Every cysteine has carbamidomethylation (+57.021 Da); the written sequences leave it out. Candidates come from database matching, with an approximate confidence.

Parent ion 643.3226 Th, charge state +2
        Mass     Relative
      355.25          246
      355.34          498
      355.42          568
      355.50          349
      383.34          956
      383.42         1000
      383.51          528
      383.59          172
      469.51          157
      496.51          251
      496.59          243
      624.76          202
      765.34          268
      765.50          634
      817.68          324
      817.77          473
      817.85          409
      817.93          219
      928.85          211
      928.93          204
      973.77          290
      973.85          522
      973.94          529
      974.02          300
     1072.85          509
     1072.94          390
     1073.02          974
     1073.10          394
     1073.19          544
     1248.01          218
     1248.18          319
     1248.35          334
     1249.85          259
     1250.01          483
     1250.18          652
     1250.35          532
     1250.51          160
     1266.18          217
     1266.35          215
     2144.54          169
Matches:
1) NVVGVSQDEPNK	uncertain
Observed mass: 1284.631 Da
Annotated peaks:
469.51	b5 or y4-H2O
817.77	y7
928.85	b9
973.94	y9
1073.02	y10

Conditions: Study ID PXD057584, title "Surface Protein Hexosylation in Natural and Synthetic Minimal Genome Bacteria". The study covers Mycoplasmoides genitalium G37 and Mycoplasma mycoides subsp. capri str. GM12. The sample: strain: JCVI-Syn3A; material: membrane-enriched cell fraction; genotype: synthetic minimal genome; medium: SP4 medium with 3 mg/mL maltose; time: stationary phase; extract: trypsin/Lys-C digest, C18 cleanup. Proteolytic enzyme: trypsin. MS/MS acquired on LTQ Orbitrap Velos Pro. Fragments were measured at unit resolution, so match them within 0.5 m/z.